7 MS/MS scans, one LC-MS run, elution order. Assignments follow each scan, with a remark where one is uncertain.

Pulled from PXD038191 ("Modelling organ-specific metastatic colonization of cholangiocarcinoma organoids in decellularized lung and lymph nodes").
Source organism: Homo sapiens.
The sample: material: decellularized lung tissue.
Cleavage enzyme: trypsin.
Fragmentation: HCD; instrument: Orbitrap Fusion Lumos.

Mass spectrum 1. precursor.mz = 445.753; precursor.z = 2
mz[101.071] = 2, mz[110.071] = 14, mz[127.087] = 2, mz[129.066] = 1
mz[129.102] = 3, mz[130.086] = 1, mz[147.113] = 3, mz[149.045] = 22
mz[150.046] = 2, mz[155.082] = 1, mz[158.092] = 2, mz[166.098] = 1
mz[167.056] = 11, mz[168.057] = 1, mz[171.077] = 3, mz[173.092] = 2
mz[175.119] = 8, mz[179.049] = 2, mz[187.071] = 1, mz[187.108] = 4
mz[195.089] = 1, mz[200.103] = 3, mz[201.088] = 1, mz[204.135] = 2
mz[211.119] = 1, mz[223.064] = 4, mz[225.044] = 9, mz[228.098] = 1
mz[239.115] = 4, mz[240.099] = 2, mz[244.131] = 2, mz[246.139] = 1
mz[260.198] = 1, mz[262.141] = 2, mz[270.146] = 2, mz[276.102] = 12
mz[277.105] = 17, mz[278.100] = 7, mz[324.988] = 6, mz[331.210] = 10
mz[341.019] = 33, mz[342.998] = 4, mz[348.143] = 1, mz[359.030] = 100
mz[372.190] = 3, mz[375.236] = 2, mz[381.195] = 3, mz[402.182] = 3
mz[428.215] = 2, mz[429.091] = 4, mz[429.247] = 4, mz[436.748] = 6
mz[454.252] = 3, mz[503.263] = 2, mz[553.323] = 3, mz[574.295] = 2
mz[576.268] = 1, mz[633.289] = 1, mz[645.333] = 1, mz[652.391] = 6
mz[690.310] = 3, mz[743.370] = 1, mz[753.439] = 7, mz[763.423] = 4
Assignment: HTVVHAAR (strong, 85%); else something else (very weak, 15%)
Order taken from the database: H5-A7
Interpreted peaks: 175.119 [y1 +R], 454.252 [y4 +HAA], 553.323 [y5 +V], 652.391 [y6 +V], 753.439 [y7 +T], 239.115 [b2 +HT], 158.092 [y1-NH3], 211.119 [a2], 436.748 [p-H2O²⁺], 110.071 [imm H]

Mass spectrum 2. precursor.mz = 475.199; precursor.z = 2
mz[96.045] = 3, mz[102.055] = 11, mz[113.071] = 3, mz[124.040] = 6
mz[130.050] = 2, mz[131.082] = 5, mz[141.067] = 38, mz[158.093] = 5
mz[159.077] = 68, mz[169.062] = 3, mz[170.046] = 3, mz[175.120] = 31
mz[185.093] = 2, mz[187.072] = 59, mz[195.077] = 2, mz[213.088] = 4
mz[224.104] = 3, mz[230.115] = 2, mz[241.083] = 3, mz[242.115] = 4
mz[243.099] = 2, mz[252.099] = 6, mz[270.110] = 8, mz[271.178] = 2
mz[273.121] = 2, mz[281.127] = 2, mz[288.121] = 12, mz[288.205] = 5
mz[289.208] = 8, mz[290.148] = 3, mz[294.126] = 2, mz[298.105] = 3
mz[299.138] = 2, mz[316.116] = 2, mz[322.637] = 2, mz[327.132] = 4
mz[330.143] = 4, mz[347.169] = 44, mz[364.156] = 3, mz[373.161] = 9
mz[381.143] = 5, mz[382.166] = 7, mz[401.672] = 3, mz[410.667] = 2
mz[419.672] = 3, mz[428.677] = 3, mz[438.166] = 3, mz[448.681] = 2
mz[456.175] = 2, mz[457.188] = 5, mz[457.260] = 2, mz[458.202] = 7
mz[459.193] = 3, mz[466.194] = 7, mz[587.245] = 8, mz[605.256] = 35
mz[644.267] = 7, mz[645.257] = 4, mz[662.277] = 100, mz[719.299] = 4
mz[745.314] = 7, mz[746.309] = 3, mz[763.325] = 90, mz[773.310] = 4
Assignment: GETGEQ[Deamidated]GDR (very strong, 99%)
Order taken from the database: G1-E2, E5-Q6
Interpreted peaks: 175.120 [y1 +R], 290.148 [y2 +D], 347.169 [y3 +G], 605.256 [y5 +EQ[Deamidated]], 662.277 [y6 +G], 763.325 [y7 +T], 382.166 [y7²⁺], 187.072 [b2 +GE], 288.121 [b3 +T], 158.093 [y1-NH3], 273.121 [y2-NH3], 330.143 [y3-NH3], 458.202 [y4-H2O], 587.245 [y5-H2O], 294.126 [y5-H2O²⁺], 644.267 [y6-H2O], 645.257 [y6-NH3], 322.637 [y6-H2O²⁺], 745.314 [y7-H2O], 373.161 [y7-H2O²⁺], 169.062 [b2-H2O], 270.110 [b3-H2O], 327.132 [b4-H2O], 456.175 [b5-H2O], 159.077 [a2], 466.194 [p-H2O²⁺], 298.105 [int GEQ[Deamidated]-H2O], 316.116 [int GEQ[Deamidated]], 102.055 [imm E]

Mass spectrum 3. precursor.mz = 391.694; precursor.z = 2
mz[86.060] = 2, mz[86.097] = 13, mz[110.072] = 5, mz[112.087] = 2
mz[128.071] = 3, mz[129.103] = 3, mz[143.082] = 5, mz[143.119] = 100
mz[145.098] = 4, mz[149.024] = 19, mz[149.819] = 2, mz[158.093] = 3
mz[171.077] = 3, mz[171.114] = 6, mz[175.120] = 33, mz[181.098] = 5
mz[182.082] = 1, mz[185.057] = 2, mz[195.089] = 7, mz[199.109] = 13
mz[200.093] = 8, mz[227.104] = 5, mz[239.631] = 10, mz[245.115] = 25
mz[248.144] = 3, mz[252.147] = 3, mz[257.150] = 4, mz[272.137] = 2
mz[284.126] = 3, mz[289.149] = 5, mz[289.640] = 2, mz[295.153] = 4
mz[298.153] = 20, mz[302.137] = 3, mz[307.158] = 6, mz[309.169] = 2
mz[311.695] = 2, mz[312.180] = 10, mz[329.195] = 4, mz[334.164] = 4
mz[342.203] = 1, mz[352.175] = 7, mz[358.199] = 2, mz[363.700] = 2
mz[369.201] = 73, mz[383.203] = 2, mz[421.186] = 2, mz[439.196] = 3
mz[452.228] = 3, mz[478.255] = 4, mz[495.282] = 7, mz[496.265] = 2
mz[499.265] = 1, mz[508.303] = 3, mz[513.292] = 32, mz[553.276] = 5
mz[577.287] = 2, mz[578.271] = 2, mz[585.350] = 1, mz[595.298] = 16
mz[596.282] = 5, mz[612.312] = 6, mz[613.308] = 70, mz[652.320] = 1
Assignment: GP[Oxidation]P[Oxidation]GP[Oxidation]PGR (very weak, 15%); else GP[Oxidation]P[Oxidation]GPP[Oxidation]GR (very weak, 10%); else something else (moderate, 75%)
The peaks do not settle the modification site.
Interpreted peaks for the leading candidate: 175.120 [y1 +R], 329.195 [y3 +PG], 499.265 [y5 +GP[Oxidation]], 612.312 [y6 +P[Oxidation]], 171.077 [b2 +GP[Oxidation]], 284.126 [b3 +P[Oxidation]], 158.093 [y1-NH3], 143.082 [a2], 112.087 [imm R-NH3]

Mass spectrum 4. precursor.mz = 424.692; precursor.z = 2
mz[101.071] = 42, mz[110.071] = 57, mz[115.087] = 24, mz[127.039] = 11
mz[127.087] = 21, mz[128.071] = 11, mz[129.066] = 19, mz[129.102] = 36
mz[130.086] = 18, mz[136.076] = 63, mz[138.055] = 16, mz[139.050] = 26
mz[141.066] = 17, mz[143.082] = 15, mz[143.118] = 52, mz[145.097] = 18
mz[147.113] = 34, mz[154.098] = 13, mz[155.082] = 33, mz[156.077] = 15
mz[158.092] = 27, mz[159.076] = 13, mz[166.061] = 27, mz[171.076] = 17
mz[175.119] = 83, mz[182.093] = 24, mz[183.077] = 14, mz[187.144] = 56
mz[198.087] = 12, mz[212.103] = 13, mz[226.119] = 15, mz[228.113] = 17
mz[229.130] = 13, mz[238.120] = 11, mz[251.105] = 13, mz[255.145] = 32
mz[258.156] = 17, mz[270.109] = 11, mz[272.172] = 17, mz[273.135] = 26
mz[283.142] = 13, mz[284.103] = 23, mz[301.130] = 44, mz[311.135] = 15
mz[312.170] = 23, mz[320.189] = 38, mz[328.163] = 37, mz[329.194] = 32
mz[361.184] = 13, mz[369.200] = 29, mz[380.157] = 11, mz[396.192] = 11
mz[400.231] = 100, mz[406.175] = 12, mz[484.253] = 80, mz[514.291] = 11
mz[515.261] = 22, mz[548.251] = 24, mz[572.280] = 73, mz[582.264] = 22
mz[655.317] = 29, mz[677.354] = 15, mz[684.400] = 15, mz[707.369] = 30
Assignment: GAM[Oxidation]GDAGPR as its M+1 isotope (very strong, 99%)
Order taken from the database: G1-A2
Interpreted peaks: 175.119 [y1 +R], 272.172 [y2 +P], 329.194 [y3 +G], 400.231 [y4 +A], 515.261 [y5 +D], 572.280 [y6 +G], 129.066 [b2 +GA], 158.092 [y1-NH3], 255.145 [y2-NH3], 312.170 [y3-NH3], 655.317 [y7-CH4SO], 212.103 [b3-CH4SO], 101.071 [a2], 226.119 [int AGP]

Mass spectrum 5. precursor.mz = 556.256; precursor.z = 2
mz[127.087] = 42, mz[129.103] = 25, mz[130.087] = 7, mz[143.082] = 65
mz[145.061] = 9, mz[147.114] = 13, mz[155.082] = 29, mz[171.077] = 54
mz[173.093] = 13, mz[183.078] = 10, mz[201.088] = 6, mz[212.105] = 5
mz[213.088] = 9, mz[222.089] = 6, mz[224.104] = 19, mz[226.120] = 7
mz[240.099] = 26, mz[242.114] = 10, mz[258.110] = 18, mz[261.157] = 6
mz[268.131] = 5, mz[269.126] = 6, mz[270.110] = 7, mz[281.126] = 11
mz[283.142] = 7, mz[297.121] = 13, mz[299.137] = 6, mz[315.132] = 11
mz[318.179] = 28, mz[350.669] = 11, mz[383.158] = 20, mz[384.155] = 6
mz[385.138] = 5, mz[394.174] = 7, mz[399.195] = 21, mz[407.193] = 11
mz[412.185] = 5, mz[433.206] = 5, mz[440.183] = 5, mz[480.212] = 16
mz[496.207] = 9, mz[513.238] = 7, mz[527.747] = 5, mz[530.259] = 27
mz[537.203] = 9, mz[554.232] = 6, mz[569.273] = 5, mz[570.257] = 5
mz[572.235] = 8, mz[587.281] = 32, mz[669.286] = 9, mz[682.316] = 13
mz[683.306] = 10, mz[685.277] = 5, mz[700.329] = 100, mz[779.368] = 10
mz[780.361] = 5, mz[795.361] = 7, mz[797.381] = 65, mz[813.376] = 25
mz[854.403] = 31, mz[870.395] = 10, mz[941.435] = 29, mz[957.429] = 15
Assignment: GP[Oxidation]SGPP[Oxidation]GPDGNK (moderate, 75%); else something else (very weak, 25%)
Interpreted peaks: 147.114 [y1 +K], 261.157 [y2 +N], 318.179 [y3 +G], 433.206 [y4 +D], 530.259 [y5 +P], 587.281 [y6 +G], 700.329 [y7 +P[Oxidation]], 350.669 [y7²⁺], 797.381 [y8 +P], 399.195 [y8²⁺], 854.403 [y9 +G], 941.435 [y10 +S], 527.747 [y11²⁺ +P[Oxidation]], 171.077 [b2 +GP[Oxidation]], 258.110 [b3 +S], 315.132 [b4 +G], 412.185 [b5 +P], 129.103 [y1-H2O], 130.087 [y1-NH3], 513.238 [y5-NH3], 569.273 [y6-H2O], 570.257 [y6-NH3], 682.316 [y7-H2O], 683.306 [y7-NH3], 779.368 [y8-H2O], 780.361 [y8-NH3], 240.099 [b3-H2O], 297.121 [b4-H2O], 394.174 [b5-H2O], 143.082 [a2], 127.087 [int GP-CO], 145.061 [int SG], 155.082 [int GP], 173.093 [int P[Oxidation]S-CO], 183.078 [int P[Oxidation]S-H2O], 201.088 [int P[Oxidation]S], 213.088 [int PD], 224.104 [int SGP-H2O], 242.114 [int SGP], 268.131 [int GPP[Oxidation]], 270.110 [int GPD], 383.158 [int P[Oxidation]GPD], 384.155 [int PDGN], 440.183 [int P[Oxidation]GPDG], 480.212 [int PP[Oxidation]GPD]

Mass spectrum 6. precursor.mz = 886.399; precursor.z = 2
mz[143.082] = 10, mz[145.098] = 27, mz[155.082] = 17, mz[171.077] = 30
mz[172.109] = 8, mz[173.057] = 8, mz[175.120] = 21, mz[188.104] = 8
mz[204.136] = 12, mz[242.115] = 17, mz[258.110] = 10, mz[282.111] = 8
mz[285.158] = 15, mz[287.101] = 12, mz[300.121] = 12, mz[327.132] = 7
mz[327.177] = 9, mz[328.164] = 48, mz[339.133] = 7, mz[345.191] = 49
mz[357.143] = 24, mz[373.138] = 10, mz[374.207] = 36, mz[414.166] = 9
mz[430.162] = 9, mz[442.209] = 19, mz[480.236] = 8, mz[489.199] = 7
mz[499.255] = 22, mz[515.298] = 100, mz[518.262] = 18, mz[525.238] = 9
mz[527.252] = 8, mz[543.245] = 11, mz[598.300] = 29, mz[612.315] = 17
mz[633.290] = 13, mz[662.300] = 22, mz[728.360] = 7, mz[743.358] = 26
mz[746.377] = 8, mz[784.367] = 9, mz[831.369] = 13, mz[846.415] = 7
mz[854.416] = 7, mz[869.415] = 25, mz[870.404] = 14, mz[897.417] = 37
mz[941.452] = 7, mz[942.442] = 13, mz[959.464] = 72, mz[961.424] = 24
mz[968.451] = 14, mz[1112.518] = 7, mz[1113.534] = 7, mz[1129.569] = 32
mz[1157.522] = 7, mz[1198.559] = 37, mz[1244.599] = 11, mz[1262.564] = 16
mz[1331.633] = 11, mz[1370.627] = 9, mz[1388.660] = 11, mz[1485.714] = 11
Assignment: DGNPGSDGLP[Oxidation]GRDGSP[Oxidation]GGK (moderate, 75%); else something else (very weak, 25%)
Interpreted peaks: 204.136 [y2 +GK], 374.207 [y4 +P[Oxidation]G], 518.262 [y6 +GS], 633.290 [y7 +D], 846.415 [y9 +GR], 959.464 [y10 +P[Oxidation]], 480.236 [y10²⁺], 1129.569 [y12 +GL], 1244.599 [y13 +D], 1331.633 [y14 +S], 1388.660 [y15 +G], 1485.714 [y16 +P], 743.358 [y16²⁺], 173.057 [b2 +DG], 287.101 [b3 +N], 941.452 [y10-H2O], 942.442 [y10-NH3], 242.115 [int PGS], 258.110 [int GSP[Oxidation]], 357.143 [int PGSD], 373.138 [int DGSP[Oxidation]], 414.166 [int PGSDG], 442.209 [int P[Oxidation]GRD], 527.252 [int PGSDGL]

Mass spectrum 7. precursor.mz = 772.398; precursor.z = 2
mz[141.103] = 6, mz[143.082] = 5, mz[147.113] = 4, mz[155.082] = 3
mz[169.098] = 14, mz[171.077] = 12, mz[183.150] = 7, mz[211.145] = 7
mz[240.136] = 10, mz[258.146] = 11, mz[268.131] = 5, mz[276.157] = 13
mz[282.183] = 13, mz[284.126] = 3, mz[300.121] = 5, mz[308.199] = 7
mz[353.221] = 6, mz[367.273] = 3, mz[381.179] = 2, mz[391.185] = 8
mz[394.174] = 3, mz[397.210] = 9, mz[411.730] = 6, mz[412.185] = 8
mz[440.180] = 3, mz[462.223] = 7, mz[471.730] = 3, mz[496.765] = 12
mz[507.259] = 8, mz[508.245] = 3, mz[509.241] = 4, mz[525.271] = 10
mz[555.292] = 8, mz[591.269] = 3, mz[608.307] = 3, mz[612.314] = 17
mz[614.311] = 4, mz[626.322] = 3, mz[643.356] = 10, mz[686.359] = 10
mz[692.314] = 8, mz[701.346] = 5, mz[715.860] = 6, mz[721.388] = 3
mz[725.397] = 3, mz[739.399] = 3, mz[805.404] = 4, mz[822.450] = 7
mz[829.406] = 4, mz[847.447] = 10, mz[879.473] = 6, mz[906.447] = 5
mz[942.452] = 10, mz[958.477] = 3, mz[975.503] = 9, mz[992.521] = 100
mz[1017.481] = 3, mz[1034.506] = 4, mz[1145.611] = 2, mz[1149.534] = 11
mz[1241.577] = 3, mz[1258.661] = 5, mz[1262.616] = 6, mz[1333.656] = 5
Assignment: IPAIN[Deamidated]QTITEAN[Deamidated]EK (very strong, 98%)
Order taken from the database: none
Interpreted peaks: 147.113 [y1 +K], 276.157 [y2 +E], 391.185 [y3 +N[Deamidated]], 462.223 [y4 +A], 591.269 [y5 +E], 692.314 [y6 +T], 805.404 [y7 +I], 906.447 [y8 +T], 1034.506 [y9 +Q], 1149.534 [y10 +N[Deamidated]], 1262.616 [y11 +I], 1333.656 [y12 +A], 715.860 [y13²⁺ +P], 211.145 [b2 +IP], 282.183 [b3 +A], 739.399 [b7], 258.146 [y2-H2O], 1017.481 [y9-NH3], 509.241 [y9-NH3²⁺], 721.388 [b7-H2O], 183.150 [a2], 397.210 [int PAIN[Deamidated]], 525.271 [int PAIN[Deamidated]Q], 626.322 [int PAIN[Deamidated]QT]